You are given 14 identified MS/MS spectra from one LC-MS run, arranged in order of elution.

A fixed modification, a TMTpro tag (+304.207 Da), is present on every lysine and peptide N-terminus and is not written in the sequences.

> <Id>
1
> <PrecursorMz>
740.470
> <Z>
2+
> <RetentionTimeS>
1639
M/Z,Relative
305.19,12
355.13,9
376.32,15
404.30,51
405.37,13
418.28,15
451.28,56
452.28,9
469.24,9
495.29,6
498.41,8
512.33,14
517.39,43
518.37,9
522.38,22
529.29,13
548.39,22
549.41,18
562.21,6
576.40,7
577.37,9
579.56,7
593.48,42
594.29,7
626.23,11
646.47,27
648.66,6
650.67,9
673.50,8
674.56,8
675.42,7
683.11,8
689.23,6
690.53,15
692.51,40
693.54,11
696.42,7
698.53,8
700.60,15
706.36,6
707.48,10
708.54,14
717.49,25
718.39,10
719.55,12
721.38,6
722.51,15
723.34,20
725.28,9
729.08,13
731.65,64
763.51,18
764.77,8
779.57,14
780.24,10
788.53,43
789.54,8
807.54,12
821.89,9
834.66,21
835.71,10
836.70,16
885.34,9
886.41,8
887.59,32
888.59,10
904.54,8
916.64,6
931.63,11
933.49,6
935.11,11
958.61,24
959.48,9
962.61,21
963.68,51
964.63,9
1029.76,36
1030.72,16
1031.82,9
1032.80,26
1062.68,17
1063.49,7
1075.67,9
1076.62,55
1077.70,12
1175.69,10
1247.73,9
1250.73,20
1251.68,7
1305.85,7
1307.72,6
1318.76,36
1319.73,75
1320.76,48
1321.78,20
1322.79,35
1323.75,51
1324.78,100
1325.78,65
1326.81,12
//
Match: VLEAAVAAK
P(correct): 99%
Matched intensity: 43%
Bond coverage: 8 of 8
Source protein: Translation initiation factor eIF2B subunit alpha (EIF2B1, Q14232)
Residues: 137-145
Ions assigned: 451.28 is y1; 522.38 is y2; 593.48 is y3; 692.51 is y4; 763.51 is y5; 834.66 is y6; 963.68 is y7; 1076.62 is y8; 404.30 is b1; 517.39 is b2; 646.47 is b3; 717.49 is b4; 788.53 is b5; 887.59 is b6; 958.61 is b7; 1029.76 is b8; 576.40 is y3-NH3; 376.32 is a1; 731.65 is p-H2O++; 405.37 is b1 iso1; 452.28 is y1 iso1; 518.37 is b2 iso1; 594.29 is y3 iso1; 693.54 is y4 iso1; 718.39 is b4 iso1; 789.54 is b5 iso1; 835.71 is y6 iso1; 888.59 is b6 iso1; 959.48 is b7 iso1; 964.63 is y7 iso1; 1030.72 is b8 iso1; 1077.70 is y8 iso1

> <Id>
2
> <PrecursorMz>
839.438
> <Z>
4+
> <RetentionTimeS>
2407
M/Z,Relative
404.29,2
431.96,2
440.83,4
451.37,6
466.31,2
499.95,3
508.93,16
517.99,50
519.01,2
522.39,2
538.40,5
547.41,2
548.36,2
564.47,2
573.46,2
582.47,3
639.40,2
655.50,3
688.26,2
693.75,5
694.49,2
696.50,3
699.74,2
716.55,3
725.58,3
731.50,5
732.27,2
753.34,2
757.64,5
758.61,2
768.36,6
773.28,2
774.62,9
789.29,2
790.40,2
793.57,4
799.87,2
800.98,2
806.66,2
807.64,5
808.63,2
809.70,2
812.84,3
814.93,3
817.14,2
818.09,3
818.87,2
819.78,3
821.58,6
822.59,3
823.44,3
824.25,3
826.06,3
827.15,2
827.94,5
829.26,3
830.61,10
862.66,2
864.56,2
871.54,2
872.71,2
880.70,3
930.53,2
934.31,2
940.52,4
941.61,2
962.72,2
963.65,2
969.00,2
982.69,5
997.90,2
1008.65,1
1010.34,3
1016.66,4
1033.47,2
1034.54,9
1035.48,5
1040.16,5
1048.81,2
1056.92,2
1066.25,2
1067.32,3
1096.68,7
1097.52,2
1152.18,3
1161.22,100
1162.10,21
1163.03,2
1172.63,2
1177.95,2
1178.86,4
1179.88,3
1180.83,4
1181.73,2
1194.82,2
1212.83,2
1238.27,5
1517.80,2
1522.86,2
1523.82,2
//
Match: LEPNLGEDDEDKDLEPGPSGTSK
P(correct): 99%
Matched intensity: 47%
Bond coverage: 9 of 22
Source protein: Symplekin (SYMPK, Q92797)
Residues: 362-384
Ions assigned: 451.37 is y1; 538.40 is y2; 639.40 is y3; 880.70 is y6; 1034.54 is y8; 517.99 is y8++; 1172.63 is b8; 982.69 is b12++; 1040.16 is b13++; 1096.68 is b14++; 1161.22 is b15++; 1238.27 is b17++; 1016.66 is y8-H2O; 508.93 is y8-H2O++; 1035.48 is y8 iso1

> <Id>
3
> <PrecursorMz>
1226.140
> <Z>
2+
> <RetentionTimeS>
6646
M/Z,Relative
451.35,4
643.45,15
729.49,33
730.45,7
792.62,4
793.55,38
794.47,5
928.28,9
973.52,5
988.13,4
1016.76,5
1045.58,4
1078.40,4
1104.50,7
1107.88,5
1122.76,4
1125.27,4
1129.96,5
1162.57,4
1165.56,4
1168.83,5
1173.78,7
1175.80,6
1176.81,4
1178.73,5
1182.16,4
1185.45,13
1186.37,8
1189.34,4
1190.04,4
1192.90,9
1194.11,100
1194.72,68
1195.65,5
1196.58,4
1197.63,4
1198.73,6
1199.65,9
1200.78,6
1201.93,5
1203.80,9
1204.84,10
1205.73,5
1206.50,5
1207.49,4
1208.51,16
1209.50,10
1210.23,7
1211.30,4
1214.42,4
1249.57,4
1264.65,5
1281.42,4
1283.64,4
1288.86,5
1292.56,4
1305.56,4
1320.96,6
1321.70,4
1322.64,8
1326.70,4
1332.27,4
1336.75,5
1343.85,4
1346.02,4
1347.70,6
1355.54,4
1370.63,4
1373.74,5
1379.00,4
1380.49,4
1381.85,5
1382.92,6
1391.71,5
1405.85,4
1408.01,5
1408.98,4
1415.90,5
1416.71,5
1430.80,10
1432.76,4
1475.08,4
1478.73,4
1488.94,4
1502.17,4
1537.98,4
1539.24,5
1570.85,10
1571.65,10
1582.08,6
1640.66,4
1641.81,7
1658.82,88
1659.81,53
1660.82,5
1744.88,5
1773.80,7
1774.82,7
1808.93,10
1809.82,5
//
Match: M[Oxidation]LLDPMGGIVMTNDGNAILR
P(correct): 90%
Matched intensity: 30%
Bond coverage: 8 of 19
Source protein: T-complex protein 1 subunit gamma (CCT3, P49368)
Residues: 49-68
Ions assigned: 643.45 is y6; 973.52 is y9; 1104.50 is y10; 1203.80 is y11; 1373.74 is y13; 1430.80 is y14; 1658.82 is y16; 1773.80 is y17; 793.55 is b4; 1347.70 is b10; 1478.73 is b11; 1808.93 is b14; 794.47 is b4 iso1; 1659.81 is y16 iso1; 1774.82 is y17 iso1; 1809.82 is b14 iso1

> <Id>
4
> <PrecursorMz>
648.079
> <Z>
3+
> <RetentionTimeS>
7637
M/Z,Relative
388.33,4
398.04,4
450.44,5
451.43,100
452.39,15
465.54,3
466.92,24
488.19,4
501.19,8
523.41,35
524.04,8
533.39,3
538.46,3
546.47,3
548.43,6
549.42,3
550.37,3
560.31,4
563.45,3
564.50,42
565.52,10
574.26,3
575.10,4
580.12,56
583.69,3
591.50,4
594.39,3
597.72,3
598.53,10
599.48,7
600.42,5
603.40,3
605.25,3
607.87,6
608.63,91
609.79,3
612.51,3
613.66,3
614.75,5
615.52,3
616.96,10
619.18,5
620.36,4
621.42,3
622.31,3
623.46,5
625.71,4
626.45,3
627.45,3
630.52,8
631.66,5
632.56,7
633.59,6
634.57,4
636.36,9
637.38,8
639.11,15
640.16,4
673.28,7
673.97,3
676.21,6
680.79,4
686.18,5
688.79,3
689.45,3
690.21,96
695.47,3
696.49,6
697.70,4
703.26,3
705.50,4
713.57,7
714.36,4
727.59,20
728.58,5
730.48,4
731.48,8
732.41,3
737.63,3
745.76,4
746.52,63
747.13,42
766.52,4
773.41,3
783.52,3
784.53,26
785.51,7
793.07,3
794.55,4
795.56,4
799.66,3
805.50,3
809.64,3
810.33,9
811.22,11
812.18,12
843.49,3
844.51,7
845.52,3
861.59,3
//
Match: TLQTIALLGYLK
P(correct): 99%
Matched intensity: 58%
Bond coverage: 7 of 11
Source protein: SWI/SNF-related matrix-associated actin-dependent regulator of chromatin subfamily A member 1 (SMARCA1, P28370)
Residues: 215-226
Ions assigned: 451.43 is y1; 564.50 is y2; 727.59 is y3; 784.53 is y4; 861.59 is b5; 466.92 is b6++; 523.41 is b7++; 580.12 is b8++; 608.63 is b9++; 690.21 is b10++; 746.52 is b11++; 630.52 is b3-NH3; 452.39 is y1 iso1; 565.52 is y2 iso1; 728.58 is y3 iso1; 785.51 is y4 iso1

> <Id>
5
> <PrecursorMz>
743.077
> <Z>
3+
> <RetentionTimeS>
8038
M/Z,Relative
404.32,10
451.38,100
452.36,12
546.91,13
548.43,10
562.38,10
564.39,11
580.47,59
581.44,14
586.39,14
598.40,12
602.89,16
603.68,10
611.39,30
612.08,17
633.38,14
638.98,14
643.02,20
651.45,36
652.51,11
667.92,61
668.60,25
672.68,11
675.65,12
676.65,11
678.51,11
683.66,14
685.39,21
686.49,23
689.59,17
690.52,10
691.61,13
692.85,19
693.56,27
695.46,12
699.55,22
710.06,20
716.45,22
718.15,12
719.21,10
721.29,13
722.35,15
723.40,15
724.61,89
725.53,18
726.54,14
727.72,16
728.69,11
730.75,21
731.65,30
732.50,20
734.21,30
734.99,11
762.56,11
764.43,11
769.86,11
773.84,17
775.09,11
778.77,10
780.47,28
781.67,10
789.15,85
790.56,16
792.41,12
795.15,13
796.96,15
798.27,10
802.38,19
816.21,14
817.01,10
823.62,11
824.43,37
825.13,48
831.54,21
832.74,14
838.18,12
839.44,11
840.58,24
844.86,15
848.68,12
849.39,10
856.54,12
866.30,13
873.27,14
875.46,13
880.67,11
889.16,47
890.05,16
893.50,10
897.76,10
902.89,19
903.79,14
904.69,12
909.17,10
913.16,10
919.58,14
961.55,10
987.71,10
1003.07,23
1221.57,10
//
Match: SDLNNLMELLEAEK
P(correct): 99%
Matched intensity: 36%
Bond coverage: 8 of 13
Source protein: Kinesin-like protein KIF15 (KIF15, Q9NS87)
Residues: 897-910
Ions assigned: 451.38 is y1; 580.47 is y2; 651.45 is y3; 780.47 is y4; 893.50 is y5; 961.55 is b6; 546.91 is b7++; 1221.57 is b8; 611.39 is b8++; 667.92 is b9++; 724.61 is b10++; 789.15 is b11++; 824.43 is b12++; 889.16 is b13++; 562.38 is y2-H2O; 716.45 is b4-H2O; 452.36 is y1 iso1; 581.44 is y2 iso1; 652.51 is y3 iso1

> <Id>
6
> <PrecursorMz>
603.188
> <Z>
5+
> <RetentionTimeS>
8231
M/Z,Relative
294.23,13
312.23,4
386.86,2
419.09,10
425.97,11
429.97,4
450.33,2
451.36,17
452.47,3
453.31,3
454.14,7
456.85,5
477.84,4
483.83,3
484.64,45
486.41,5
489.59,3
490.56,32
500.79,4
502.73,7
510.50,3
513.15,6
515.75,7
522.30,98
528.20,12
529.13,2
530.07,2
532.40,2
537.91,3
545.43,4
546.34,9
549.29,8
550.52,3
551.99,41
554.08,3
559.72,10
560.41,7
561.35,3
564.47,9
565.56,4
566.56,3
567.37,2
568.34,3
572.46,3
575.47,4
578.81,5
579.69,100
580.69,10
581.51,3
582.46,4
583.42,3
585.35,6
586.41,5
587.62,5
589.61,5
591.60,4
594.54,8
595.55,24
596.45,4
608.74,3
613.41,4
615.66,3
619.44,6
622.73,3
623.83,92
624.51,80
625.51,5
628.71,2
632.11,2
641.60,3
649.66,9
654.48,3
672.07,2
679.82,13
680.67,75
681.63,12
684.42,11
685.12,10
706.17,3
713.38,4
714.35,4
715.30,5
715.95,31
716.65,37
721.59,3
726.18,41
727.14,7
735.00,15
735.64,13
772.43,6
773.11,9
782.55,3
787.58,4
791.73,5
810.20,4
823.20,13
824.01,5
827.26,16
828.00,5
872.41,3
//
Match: KLPPLPLTLALGAFLNHRK
P(correct): 99%
Matched intensity: 35%
Bond coverage: 9 of 18
Source protein: Mitochondrial import receptor subunit TOM40 homolog (TOMM40, O96008)
Residues: 331-349
Ions assigned: 451.36 is y1; 595.55 is y7++; 623.83 is y8++; 680.67 is y9++; 715.95 is y10++; 823.20 is y12++; 549.29 is y12+++; 425.97 is b2++; 579.69 is b5++; 684.42 is b7++; 735.00 is b8++; 827.26 is b10++; 452.47 is y1 iso1

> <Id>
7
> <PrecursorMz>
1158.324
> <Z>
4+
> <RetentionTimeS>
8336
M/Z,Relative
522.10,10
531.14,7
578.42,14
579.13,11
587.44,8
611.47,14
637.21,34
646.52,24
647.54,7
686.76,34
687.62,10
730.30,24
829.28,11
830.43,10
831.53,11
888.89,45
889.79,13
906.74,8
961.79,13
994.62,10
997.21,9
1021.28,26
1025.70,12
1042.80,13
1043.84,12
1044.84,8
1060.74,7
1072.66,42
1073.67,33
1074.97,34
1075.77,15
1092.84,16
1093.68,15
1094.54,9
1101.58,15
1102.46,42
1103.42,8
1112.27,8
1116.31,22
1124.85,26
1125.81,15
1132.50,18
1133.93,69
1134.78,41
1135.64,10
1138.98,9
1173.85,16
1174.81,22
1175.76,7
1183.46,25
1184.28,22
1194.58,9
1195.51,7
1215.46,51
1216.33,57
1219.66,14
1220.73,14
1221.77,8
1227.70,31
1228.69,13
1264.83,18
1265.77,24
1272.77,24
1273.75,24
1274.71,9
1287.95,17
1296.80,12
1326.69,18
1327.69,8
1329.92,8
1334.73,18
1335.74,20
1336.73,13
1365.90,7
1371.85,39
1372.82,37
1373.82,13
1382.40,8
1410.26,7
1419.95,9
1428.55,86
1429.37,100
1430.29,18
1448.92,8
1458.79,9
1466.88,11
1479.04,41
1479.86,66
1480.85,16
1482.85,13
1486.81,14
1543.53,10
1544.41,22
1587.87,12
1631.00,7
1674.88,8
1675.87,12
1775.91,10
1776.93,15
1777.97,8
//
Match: VLEPSETLVVSSETPTEVYPEPSTSTTMDFPESSAIEALR
P(correct): 90%
Matched intensity: 30%
Bond coverage: 15 of 39
Source protein: Protein SON (SON, P18583)
Residues: 299-338
Ions assigned: 1072.66 is y10; 1219.66 is y11; 1334.73 is y12; 1133.93 is y21++; 1215.46 is y22++; 1264.83 is y23++; 1428.55 is y26++; 1479.04 is y27++; 1543.53 is y28++; 646.52 is b3; 1060.74 is b7; 531.14 is b7++; 1173.85 is b8; 1272.77 is b9; 1371.85 is b10; 1458.79 is b11; 1674.88 is b13; 1775.91 is b14; 647.54 is b3 iso1; 1073.67 is y10 iso1; 1273.75 is b9 iso1; 1372.82 is b10 iso1

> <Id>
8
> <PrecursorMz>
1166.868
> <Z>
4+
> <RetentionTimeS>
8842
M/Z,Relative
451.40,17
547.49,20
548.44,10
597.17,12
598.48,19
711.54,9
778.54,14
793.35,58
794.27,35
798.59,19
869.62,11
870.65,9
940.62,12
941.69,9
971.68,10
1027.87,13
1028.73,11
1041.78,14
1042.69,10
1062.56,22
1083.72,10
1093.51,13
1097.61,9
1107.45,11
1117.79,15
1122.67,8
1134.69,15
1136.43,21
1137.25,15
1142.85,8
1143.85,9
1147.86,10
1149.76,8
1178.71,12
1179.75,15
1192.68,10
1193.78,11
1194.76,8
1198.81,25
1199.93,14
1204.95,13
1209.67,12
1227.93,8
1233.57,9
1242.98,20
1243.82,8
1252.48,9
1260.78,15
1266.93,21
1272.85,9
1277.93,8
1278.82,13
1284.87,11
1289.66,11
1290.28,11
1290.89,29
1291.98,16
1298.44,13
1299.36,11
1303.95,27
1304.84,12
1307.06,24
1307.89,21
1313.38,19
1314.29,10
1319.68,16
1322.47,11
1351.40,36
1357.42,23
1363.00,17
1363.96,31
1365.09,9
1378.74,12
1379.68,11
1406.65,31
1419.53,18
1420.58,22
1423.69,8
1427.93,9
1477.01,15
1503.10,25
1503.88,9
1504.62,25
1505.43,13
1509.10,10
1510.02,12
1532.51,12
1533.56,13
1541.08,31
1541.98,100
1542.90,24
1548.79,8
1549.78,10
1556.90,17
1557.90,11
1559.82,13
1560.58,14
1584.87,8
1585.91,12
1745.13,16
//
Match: SGSAADTQAVADAVTYQLGFHSIELNEPPLVHTAASLFK
P(correct): 99%
Matched intensity: 22%
Bond coverage: 15 of 38
Source protein: Proteasome subunit beta type-6 (PSMB6, P28072)
Residues: 80-118
Ions assigned: 451.40 is y1; 598.48 is y2; 711.54 is y3; 798.59 is y4; 869.62 is y5; 940.62 is y6; 1041.78 is y7; 1178.71 is y8; 1584.87 is y12; 793.35 is b6; 1093.51 is b9; 1192.68 is b10; 1378.74 is b12; 1548.79 is b14; 1298.44 is b23++; 1541.08 is b27++; 1277.93 is y9 or y20++; 1363.00 is y22++ or b24++; 794.27 is b6 iso1; 941.69 is y6 iso1; 1042.69 is y7 iso1; 1379.68 is b12 iso1

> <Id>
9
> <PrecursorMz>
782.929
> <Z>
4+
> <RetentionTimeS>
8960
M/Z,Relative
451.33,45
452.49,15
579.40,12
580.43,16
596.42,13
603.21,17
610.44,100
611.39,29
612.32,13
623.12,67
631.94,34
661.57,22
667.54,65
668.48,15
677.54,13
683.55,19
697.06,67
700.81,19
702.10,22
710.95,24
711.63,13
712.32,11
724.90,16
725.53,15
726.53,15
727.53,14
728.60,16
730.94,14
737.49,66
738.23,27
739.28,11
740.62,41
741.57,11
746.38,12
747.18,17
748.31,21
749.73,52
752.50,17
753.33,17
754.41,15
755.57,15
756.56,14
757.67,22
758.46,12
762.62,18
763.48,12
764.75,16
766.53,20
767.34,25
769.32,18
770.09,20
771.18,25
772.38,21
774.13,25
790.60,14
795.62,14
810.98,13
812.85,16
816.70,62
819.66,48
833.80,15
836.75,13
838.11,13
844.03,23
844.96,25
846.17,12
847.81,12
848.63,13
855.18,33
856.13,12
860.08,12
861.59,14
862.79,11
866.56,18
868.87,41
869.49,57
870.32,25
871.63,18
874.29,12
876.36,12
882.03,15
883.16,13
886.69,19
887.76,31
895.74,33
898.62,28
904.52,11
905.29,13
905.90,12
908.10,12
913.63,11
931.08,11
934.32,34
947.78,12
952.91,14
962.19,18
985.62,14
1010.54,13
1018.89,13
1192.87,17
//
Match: LLLLFADTAASASASAPAAAAASGDPGPALR
P(correct): 90%
Matched intensity: 27%
Bond coverage: 11 of 30
Source protein: Lysine-specific demethylase 3B (KDM3B, Q7LBC6)
Residues: 13-43
Ions assigned: 610.44 is y6; 725.53 is y7; 869.49 is y9; 661.57 is y15++; 697.06 is y16++; 740.62 is y17++; 819.66 is y19++; 855.18 is y20++; 898.62 is y21++; 934.32 is y22++; 757.67 is b4; 868.87 is b15++; 895.74 is b16-H2O++; 904.52 is b5 or b16++; 611.39 is y6 iso1; 870.32 is y9 iso1

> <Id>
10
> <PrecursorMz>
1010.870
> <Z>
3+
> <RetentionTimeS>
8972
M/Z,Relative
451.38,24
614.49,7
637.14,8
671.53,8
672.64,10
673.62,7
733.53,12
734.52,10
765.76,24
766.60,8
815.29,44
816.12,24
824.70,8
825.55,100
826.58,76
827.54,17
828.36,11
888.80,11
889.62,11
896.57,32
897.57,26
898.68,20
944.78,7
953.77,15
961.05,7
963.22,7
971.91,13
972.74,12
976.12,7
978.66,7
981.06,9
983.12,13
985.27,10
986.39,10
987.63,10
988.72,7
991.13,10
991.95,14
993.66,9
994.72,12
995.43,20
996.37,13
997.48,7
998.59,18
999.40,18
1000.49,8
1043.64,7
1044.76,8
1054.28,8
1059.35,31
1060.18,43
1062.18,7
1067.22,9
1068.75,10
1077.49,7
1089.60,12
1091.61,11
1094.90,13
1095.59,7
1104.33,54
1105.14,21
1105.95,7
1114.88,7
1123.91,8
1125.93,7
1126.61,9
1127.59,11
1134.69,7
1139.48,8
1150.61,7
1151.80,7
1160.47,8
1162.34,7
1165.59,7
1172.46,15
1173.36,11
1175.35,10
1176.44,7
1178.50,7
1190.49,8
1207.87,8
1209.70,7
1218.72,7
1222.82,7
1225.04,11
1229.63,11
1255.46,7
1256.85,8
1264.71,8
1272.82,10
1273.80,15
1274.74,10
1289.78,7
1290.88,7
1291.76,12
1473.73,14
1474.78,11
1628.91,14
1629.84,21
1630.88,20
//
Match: LEWPLTEVAEGVFETEAPGGYK
P(correct): 90%
Matched intensity: 24%
Bond coverage: 11 of 21
Source protein: Glyoxalase domain-containing protein 4 (GLOD4, Q9HC38)
Residues: 118-139
Ions assigned: 451.38 is y1; 614.49 is y2; 671.53 is y3; 825.55 is y5; 896.57 is y6; 1126.61 is y8; 733.53 is b3; 1272.82 is b8; 765.76 is b11++; 1628.91 is b12; 815.29 is b12++; 888.80 is b13++; 1059.35 is b16-H2O++; 1044.76 is y17++ or b6

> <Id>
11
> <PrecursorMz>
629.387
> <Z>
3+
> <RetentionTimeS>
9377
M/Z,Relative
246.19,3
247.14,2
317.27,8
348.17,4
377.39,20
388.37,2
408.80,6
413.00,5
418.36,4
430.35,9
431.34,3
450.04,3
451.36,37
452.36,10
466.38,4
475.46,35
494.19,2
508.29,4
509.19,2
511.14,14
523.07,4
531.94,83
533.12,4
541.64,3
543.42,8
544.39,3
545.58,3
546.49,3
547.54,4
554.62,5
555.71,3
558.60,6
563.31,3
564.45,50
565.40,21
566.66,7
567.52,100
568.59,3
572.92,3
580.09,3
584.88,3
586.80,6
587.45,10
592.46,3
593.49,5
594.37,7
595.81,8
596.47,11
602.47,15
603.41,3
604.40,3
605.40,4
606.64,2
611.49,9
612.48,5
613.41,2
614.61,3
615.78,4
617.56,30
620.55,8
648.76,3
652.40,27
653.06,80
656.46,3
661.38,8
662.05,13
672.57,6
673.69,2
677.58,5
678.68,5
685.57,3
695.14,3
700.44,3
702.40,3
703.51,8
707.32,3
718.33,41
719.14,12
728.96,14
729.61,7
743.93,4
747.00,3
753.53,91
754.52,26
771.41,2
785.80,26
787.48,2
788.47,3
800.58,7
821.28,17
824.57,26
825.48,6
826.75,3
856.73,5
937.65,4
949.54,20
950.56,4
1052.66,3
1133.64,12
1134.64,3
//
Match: LALTMDLAPLLLAAR
P(correct): 99%
Matched intensity: 49%
Bond coverage: 12 of 14
Source protein: UPF0598 protein C8orf82 (C8orf82, Q6P1X6)
Residues: 200-214
Ions assigned: 246.19 is y2; 317.27 is y3; 430.35 is y4; 543.42 is y5; 656.46 is y6; 753.53 is y7; 377.39 is y7++; 824.57 is y8; 937.65 is y9; 1052.66 is y10; 592.46 is y11++; 418.36 is b1; 602.47 is b3; 703.51 is b4; 949.54 is b6; 475.46 is b6++; 531.94 is b7++; 1133.64 is b8; 567.52 is b8++; 728.96 is b11++; 785.80 is b12++; 821.28 is b13++; 431.34 is y4 iso1; 544.39 is y5 iso1; 603.41 is b3 iso1; 754.52 is y7 iso1; 825.48 is y8 iso1; 950.56 is b6 iso1; 1134.64 is b8 iso1

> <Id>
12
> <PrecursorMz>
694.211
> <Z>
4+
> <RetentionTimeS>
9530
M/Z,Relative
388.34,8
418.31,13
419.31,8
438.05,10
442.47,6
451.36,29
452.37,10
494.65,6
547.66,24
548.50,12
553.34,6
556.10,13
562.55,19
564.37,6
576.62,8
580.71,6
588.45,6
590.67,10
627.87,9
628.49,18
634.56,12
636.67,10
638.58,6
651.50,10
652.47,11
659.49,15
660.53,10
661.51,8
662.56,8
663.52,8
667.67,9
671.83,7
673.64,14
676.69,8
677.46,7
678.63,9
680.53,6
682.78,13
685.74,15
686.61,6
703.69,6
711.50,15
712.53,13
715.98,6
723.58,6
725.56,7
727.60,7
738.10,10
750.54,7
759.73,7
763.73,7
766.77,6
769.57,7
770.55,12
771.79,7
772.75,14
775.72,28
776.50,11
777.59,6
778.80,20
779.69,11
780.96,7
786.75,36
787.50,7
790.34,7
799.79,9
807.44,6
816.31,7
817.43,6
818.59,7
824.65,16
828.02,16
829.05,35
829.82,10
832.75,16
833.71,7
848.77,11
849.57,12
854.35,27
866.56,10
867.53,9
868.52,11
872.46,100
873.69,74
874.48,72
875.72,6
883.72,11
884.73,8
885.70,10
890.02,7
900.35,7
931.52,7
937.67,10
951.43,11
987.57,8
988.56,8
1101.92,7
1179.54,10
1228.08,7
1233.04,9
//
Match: LPFLVMIIKNLKK
P(correct): 98%
Matched intensity: 12%
Bond coverage: 7 of 12
Source protein: Cilia- and flagella-associated protein 20 (CFAP20, Q9Y6A4)
Residues: 73-85
Ions assigned: 451.36 is y1; 883.72 is y2; 556.10 is y4++; 829.05 is y6++; 590.67 is y7+++; 418.31 is b1; 662.56 is b3; 832.75 is b9++; 987.57 is b6-H2O; 452.37 is y1 iso1

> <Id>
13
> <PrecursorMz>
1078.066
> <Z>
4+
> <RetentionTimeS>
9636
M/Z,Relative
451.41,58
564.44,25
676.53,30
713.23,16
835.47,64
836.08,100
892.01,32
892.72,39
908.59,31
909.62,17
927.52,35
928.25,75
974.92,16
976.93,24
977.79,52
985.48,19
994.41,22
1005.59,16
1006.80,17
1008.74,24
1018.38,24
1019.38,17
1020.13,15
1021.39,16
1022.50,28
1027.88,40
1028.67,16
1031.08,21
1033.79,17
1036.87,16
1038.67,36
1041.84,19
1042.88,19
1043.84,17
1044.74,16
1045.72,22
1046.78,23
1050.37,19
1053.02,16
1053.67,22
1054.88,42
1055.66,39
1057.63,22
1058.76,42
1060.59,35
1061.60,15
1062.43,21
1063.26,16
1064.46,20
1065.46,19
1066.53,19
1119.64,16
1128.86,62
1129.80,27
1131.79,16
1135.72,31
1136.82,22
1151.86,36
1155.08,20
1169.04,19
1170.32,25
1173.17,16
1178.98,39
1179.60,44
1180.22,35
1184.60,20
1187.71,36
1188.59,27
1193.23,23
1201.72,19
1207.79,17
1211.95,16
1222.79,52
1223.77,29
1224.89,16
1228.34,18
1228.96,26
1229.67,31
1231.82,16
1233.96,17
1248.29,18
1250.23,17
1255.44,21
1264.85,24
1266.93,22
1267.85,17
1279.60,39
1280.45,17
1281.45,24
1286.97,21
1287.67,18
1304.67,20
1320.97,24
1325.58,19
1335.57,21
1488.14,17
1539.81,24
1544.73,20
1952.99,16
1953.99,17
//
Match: AAIQTFQNTYQVLAVTFNDTSDQIISGGIDNDIK
P(correct): 90%
Matched intensity: 19%
Bond coverage: 11 of 33
Source protein: U5 small nuclear ribonucleoprotein 40 kDa protein (SNRNP40, Q96DI7)
Residues: 185-218
Ions assigned: 451.41 is y1; 564.44 is y2; 908.59 is y5; 1135.72 is y8; 1222.79 is y9; 1054.88 is y17++; 1128.86 is y18++; 1178.98 is y19++; 1228.96 is y20++; 1320.97 is y22++; 1488.14 is b24++; 1170.32 is y19-H2O++; 909.62 is y5 iso1; 1136.82 is y8 iso1; 1223.77 is y9 iso1

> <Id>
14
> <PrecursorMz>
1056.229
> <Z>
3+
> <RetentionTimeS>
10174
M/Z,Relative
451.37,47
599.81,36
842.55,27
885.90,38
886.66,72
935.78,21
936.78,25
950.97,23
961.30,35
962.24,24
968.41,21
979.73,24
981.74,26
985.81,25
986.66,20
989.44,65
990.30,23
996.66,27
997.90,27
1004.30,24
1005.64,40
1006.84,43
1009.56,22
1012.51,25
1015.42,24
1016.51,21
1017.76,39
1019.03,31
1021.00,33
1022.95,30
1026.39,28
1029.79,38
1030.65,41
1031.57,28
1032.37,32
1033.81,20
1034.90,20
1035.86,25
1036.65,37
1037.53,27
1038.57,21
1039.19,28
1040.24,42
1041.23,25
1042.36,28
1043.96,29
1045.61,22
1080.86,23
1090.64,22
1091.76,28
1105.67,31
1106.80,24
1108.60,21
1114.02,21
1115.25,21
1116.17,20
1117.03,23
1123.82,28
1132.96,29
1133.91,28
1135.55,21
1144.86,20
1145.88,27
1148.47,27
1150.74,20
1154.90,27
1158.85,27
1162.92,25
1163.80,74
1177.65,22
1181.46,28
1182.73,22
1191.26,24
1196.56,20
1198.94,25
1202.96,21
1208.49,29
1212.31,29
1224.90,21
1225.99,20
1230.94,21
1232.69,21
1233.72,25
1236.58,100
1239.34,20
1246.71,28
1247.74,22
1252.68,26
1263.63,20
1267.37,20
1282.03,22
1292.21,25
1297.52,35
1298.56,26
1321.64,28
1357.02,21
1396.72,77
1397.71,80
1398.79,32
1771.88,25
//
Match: AFLDGFNEVVPLQWLQYFDEK
P(correct): 90%
Matched intensity: 15%
Bond coverage: 8 of 20
Source protein: NEDD4-like E3 ubiquitin-protein ligase WWP1 (WWP1, Q9H0M0)
Residues: 775-795
Ions assigned: 451.37 is y1; 842.55 is y4; 1005.64 is y5; 1246.71 is y7; 885.90 is y11++; 935.78 is y12++; 1297.52 is b9; 961.30 is b14++; 1017.76 is b15++; 1236.58 is b18++; 1247.74 is y7 iso1; 1298.56 is b9 iso1

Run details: The sample derives from Homo sapiens. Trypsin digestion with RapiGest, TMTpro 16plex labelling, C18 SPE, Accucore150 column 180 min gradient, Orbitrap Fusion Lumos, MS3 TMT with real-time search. Sample details: strain: HEK293T; material: cultured cells; extract: AHA-labelled newly synthesized proteins, streptavidin enrichment. The digest was prepared with trypsin. Spectra were acquired by CID fragmentation; the instrument was Orbitrap Fusion Lumos. Fragment masses are of low resolution, good to about 0.5 m/z.